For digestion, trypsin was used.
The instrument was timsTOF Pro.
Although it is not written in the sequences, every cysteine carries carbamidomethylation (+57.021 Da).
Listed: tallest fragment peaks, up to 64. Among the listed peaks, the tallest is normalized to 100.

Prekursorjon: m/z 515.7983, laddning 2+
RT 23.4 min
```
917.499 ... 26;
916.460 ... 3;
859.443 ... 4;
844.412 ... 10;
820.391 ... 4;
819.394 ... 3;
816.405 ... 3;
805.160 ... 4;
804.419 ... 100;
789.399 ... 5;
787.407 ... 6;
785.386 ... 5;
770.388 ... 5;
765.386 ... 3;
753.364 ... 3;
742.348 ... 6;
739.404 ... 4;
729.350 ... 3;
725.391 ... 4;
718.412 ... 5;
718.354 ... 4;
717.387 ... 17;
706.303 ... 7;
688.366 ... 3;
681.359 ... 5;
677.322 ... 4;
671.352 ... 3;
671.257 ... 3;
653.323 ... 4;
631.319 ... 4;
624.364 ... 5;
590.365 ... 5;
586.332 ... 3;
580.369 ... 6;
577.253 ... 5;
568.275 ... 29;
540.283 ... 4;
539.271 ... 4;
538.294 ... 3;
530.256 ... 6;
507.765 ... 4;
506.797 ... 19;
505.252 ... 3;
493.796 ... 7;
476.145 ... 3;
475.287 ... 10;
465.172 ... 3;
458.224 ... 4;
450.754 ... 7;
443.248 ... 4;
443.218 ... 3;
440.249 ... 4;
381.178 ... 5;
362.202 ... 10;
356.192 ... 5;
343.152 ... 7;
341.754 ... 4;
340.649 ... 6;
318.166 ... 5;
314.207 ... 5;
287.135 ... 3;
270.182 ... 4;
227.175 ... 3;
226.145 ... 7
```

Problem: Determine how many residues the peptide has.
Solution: Its length is 9 residues.

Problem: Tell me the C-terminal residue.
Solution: K (lysine).

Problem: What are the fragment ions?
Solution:
mz,ion
362.20,y3+
475.29,y4+
717.39,y6+
804.42,y7+
917.50,y8+
227.18,b2+
314.21,b3+
538.29,b5-H2O+
739.40,b7-NH3+
506.80,precursor-H2O++
356.19,internal NQL

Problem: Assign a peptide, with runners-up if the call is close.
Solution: {"LLSNQLSQK": "high"}

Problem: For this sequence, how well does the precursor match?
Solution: The computed m/z is 515.7982; the error is therefore +0.2 ppm.

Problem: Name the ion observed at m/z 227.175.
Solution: For m/z 227.175, the assignment is b2+: the first 2 residues (LL), charge 1+.

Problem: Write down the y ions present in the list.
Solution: y3, y4, y6, y7 and y8.